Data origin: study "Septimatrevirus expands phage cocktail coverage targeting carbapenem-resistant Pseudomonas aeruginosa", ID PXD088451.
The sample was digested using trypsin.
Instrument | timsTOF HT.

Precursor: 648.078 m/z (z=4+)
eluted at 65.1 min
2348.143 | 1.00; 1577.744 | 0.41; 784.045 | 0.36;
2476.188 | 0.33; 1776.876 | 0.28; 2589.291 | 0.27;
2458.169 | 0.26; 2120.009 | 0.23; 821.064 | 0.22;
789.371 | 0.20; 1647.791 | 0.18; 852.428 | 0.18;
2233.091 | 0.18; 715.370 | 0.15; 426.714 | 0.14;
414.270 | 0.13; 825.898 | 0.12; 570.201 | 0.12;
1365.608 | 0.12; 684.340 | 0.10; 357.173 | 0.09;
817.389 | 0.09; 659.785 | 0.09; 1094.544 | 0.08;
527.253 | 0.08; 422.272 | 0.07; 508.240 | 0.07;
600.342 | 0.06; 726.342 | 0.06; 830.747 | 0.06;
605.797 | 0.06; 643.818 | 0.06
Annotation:
357.173 b3
414.270 y4
426.714 y8^2
600.342 y6
643.818 precursor-17^4
715.370 y7
789.371 y15^2
852.428 y8
1094.544 y10
1577.744 y15
1776.876 y17
2120.009 y20
2233.091 y21
2348.143 y22
2458.169 y23-18
2476.188 y23
Interpretation: LQDLDDIKAPDGVDIEHN(+0.98)DAPGLK (0.90)
Modifications: deamidation on N18
Calculated mass: 2588.2606 Da
Cleavages seen: 11 of 23
Source protein: Uncharacterized protein (A0A6M4B9T0)
Residues: 582-605
Precursor neutral mass: 2588.283 Da